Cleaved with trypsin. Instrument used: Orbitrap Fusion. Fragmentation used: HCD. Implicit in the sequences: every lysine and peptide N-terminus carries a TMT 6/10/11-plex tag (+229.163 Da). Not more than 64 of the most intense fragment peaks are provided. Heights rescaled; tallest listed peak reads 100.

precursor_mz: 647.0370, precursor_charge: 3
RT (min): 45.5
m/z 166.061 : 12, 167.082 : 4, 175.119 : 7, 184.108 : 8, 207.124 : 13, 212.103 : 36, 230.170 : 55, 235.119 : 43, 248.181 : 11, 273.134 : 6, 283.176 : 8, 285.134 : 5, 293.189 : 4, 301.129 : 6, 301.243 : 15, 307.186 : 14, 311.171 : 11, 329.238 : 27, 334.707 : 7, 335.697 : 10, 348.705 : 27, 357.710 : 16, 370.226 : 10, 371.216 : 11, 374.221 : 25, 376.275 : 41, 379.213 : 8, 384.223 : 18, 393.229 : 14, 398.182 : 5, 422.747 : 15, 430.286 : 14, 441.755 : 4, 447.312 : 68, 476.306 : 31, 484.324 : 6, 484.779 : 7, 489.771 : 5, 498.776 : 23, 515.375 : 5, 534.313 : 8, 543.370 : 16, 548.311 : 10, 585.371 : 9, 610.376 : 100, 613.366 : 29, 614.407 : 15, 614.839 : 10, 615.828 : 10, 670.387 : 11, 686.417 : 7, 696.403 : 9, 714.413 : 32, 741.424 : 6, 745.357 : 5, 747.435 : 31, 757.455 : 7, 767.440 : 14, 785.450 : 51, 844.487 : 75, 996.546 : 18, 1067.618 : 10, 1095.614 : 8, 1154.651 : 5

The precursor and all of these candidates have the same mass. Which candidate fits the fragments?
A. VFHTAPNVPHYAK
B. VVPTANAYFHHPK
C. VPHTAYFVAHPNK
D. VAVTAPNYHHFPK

Best fit: A
Per candidate, the matched b and y ions number 21 for A, 5 for B, 2 for C and 3 for D.

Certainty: almost certain, 99%
Ion assignments: 184.108 int. PN-28, 207.124 int. PH-28, 212.103 int. PN, 230.170 whole tag, 235.119 int. PH, 273.134 int. HY-28, 285.134 int. FH, 301.129 int. HY, 301.243 a(1), 307.186 b(3)(2+), 311.171 int. PNV, 329.238 b(1), 348.705 b(4)-18(2+), 357.710 b(4)(2+), 374.221 y(4)(2+), 376.275 y(1), 384.223 b(5)-18(2+), 393.229 b(5)(2+), 398.182 int. PHY, 422.747 y(5)(2+), 430.286 y(2)-17, 441.755 b(6)(2+), 447.312 y(2), 476.306 b(2), 489.771 b(7)-18(2+), 498.776 b(7)(2+), 548.311 b(8)(2+), 585.371 a(3), 610.376 y(3), 613.366 b(3), 686.417 a(4), 696.403 b(4)-18, 714.413 b(4), 747.435 y(4), 757.455 a(5), 767.440 b(5)-18, 785.450 b(5), 844.487 y(5), 996.546 b(7), 1067.618 a(8), 1095.614 b(8), 1154.651 y(8)